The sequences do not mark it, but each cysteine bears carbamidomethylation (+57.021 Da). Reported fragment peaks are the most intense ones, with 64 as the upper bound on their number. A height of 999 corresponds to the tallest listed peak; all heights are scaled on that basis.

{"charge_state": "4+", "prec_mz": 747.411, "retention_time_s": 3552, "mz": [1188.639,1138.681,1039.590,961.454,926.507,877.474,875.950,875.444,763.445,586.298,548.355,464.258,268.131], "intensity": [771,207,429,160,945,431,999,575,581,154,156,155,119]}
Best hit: IRLPPGEYIVVPSTFEPNKEGDFLLR, highly likely
Modifications: none
Elemental formula: C139H216N34O39
Monoisotopic mass: 2985.5964 Da
Matched intensity: 78%
Backbone bonds with an ion: 6 of 25
From protein: Calpain-1 catalytic subunit (Capn1, O35350)
Identified fragments:
ion	m/z
y4	548.355
b7	763.445
y15^2	875.444
y15^2 isotope	875.950
b8	926.507
b9	1039.590
y10	1188.639

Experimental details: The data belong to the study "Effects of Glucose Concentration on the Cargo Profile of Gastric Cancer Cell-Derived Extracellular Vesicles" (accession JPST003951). The biological material was derived from Mus musculus. The study asks how glucose availability shapes the cargo of extracellular vesicles released by gastric cancer cells. GAN-KP mouse gastric cancer cells were cultured in normal glucose, high glucose or long-term high glucose (a model of chronic diabetes), and EVs from the conditioned media were profiled by proteomics and transcriptomics. Sample details: strain: GAN-KP gastric cancer cells; material: extracellular vesicles from conditioned medium. Enzyme used for proteolysis: trypsin. The experiment used Q Exactive as its mass spectrometer.